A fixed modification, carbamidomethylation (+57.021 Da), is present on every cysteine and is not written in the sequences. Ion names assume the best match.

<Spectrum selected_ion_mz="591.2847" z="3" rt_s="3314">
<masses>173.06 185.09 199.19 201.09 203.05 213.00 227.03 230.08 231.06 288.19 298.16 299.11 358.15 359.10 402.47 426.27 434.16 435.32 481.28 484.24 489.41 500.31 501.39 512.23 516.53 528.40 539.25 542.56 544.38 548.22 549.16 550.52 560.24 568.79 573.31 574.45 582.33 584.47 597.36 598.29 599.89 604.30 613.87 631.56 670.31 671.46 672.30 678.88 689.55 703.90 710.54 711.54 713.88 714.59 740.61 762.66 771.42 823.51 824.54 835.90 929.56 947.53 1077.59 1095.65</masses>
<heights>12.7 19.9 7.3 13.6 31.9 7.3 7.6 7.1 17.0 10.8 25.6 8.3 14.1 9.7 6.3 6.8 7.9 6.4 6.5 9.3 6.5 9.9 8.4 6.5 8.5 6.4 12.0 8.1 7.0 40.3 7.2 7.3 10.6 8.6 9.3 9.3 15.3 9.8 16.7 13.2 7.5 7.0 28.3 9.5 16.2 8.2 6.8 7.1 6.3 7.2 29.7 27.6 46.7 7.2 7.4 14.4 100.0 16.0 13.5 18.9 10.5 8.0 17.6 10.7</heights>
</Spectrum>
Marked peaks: 185.09 is y1; 1095.65 is y8; 548.22 is y8^2; 613.87 is y9^2; 670.31 is y10^2; 713.88 is y11^2; 771.42 is y12^2; 835.90 is y13^2; 231.06 is b2; 213.00 is b2-H2O; 203.05 is a2
Interpretation: TEDSLMPEEEFLR[+10.0083]R[+10.0083] (0.99)
PTMs: a heavy SILAC label on R13 and a heavy SILAC label on R14 | Intensity explained: 38% | Bond coverage: 7 of 13 | Source protein: Splicing factor 3A subunit 1 (SF3A1, Q15459) | Taxon: Homo sapiens | Measured neutral mass: 1770.832 Da | Order taken from the database: P7-R13

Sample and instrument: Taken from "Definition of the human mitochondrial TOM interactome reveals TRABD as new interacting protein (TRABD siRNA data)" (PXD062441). Source organism: Homo sapiens. Conditions of this sample: strain: HEK293 Flp-In T-REx; material: whole cell lysate; medium: SILAC DMEM high glucose with 10% dialyzed FBS; time: 72 h after siRNA transfection; silac mix: TRABD siRNA versus non-targeting siRNA. Proteolytic enzyme: trypsin. The fragmentation method was HCD, and the measurements were made on Orbitrap Ascend. The fragment scans are low resolution (about ±0.5 m/z).